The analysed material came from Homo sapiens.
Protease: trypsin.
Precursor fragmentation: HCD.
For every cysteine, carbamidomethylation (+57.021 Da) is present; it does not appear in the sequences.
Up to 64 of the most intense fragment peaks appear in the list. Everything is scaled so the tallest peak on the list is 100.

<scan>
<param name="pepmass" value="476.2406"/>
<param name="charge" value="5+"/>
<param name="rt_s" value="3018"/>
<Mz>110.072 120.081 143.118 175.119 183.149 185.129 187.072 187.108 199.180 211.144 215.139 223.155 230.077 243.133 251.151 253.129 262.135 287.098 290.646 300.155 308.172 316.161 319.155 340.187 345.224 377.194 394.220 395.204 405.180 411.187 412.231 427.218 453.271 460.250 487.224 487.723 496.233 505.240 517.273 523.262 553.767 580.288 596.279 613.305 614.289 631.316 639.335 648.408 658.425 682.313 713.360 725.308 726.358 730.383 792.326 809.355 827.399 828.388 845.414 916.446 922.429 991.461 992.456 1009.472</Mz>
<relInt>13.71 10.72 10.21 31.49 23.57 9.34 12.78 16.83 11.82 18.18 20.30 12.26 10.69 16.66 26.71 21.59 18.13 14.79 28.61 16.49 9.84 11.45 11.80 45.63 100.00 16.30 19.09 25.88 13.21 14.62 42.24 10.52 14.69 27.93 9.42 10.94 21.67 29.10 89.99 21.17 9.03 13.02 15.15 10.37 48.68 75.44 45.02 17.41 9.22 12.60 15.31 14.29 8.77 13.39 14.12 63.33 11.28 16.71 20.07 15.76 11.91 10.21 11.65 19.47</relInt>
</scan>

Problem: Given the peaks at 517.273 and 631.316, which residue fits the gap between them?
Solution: The residue matching the gap of 114.043 is asparagine (N), residue mass 114.043.

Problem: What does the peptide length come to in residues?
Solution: Residue count: 24.

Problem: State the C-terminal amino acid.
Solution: R (arginine).

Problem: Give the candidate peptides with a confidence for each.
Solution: HLGSQGGGDLSPLELADVNGDGLR
Reliability: very high, 99%

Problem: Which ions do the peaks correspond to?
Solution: 110.07 is immonium H, 175.12 is y(1), 183.15 is PL-CO internal, 185.13 is LA internal, 187.07 is AD internal, 211.14 is PL internal, 215.14 is LE-CO internal, 223.16 is a(2), 230.08 is GGD internal, 243.13 is LE internal, 251.15 is b(2), 253.13 is b(5)-H2O^2, 262.14 is b(5)^2, 287.10 is NGD internal, 290.65 is b(6)^2, 300.16 is LAD internal, 308.17 is b(3), 316.16 is y(6)^2, 319.16 is b(7)^2, 340.19 is PLE internal, 345.22 is y(3), 377.19 is b(4)-H2O, 395.20 is b(4), 405.18 is b(9)^2, 427.22 is SPLE internal, 453.27 is PLEL internal, 460.25 is y(4), 496.23 is b(11)-H2O^2, 505.24 is b(11)^2, 517.27 is y(5), 523.26 is b(5), 553.77 is b(12)^2, 580.29 is b(6), 613.31 is y(6)-H2O, 614.29 is y(6)-NH3, 631.32 is y(6), 639.34 is PLELAD internal, 713.36 is y(7)-NH3, 730.38 is y(7), 792.33 is b(9)-NH3, 809.36 is b(9), 827.40 is y(8)-H2O, 828.39 is y(8)-NH3, 845.41 is y(8), 916.45 is y(9), 922.43 is b(10), 991.46 is b(11)-H2O, 992.46 is b(11)-H2O iso1, 1009.47 is b(11)

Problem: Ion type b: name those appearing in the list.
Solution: b2, b3, b4, b5, b6, b7, b9, b10, b11 and b12.

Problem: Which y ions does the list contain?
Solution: y1, y3, y4, y5, y6, y7, y8 and y9.

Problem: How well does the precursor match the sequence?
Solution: A theoretical m/z of 476.2407 puts the error at -0.1 ppm.